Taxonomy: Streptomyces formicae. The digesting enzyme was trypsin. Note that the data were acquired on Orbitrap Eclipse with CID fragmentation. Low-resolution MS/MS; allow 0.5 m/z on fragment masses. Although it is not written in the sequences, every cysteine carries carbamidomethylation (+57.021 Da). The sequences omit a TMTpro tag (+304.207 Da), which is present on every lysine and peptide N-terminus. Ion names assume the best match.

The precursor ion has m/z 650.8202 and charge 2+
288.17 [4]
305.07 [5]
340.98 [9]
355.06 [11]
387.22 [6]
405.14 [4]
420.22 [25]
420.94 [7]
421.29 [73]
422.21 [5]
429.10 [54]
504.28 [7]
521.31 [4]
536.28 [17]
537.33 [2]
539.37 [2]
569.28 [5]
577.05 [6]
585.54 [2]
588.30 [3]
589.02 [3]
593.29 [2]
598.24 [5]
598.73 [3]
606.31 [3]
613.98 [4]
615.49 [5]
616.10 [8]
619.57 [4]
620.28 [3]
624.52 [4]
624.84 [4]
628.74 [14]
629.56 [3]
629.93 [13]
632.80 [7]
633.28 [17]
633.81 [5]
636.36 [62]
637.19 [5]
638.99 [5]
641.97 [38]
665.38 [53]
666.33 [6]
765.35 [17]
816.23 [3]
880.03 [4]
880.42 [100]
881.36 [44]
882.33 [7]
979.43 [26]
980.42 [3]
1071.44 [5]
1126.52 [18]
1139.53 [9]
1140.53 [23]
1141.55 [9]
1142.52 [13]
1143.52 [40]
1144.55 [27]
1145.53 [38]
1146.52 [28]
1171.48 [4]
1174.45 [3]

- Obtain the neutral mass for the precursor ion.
  It is 1299.626 Da, since (m/z − 1.00728) × 2 gives that value.

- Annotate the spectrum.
  421.29 y3 +VFR, 536.28 y4 +D, 665.38 y5 +E, 881.36 y7 +TD, 420.22 b1 +D, 521.31 b2 +T, 636.36 b3 +D, 765.35 b4 +E, 880.42 b5 +D, 979.43 b6 +V, 1126.52 b7 +F, 305.07 y2-NH3, 641.97 precursor-H2O++, 422.21 y3 isotope, 537.33 y4 isotope, 637.19 b3 isotope, 666.33 y5 isotope, 882.33 y7 isotope, 980.42 b6 isotope

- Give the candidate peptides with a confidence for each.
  {"DTDEDVFR": 0.99}

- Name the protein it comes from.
  DNA-directed RNA polymerase subunit beta (rpoB, A0A291QE99), residues 1134 to 1141.

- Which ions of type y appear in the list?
  y3, y4, y5 and y7.

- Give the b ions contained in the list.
  b1, b2, b3, b4, b5, b6 and b7.

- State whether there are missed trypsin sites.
  Missed cleavages: none.